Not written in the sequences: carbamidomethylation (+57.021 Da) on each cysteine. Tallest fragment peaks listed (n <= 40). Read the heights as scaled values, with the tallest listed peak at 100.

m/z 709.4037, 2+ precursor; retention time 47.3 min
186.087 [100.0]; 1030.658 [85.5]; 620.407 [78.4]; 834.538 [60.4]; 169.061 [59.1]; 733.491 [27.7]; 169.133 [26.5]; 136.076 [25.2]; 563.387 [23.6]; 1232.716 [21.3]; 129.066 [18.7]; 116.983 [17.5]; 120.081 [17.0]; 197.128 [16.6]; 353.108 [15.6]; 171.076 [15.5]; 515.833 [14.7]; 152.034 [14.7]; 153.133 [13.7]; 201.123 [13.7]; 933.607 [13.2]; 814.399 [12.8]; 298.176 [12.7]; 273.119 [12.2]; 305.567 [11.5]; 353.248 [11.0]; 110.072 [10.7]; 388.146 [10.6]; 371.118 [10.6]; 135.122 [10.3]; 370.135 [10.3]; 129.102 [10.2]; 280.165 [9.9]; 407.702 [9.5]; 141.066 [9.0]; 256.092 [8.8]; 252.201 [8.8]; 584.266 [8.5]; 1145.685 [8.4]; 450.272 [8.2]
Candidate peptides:
1) GQSDPVTIGPLTVK[Label:13C(6)] (0.99)
PTMs: a heavy SILAC label on K14; Formula: C56[13C]6H106N16O21; Theoretical neutral mass: 1416.7920 Da; Matched intensity: 78%; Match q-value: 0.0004; Protein match: Titin (Ttn, A2ASS6); Neutral mass: 1416.793 Da
Peak labels: 186.087 -> b2 | 1030.658 -> y10 | 620.407 -> y6 | 834.538 -> y8 | 169.061 -> b2-NH3 | 733.491 -> y7 | 169.133 -> int(PV-CO) | 563.387 -> y5 | 1232.716 -> y12 | 197.128 -> int(PV) | 515.833 -> y10^2 | 153.133 -> y1 | 201.123 -> int(VT) | 933.607 -> y9 | 298.176 -> int(PVT) | 273.119 -> b3 | 353.248 -> y3 | 388.146 -> b4 | 371.118 -> b4-NH3 | 135.122 -> y1-H2O | 370.135 -> b4-H2O | 280.165 -> int(PVT-H2O) | 256.092 -> b3-NH3 | 252.201 -> y2 | 584.266 -> b6 | 1145.685 -> y11

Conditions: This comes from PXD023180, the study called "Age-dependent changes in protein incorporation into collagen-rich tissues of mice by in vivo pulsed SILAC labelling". Species of origin: Mus musculus. Conditions of this sample: treatment: pulsed SILAC heavy lysine diet. Proteolysis: trypsin. The experiment used HCD for fragmentation.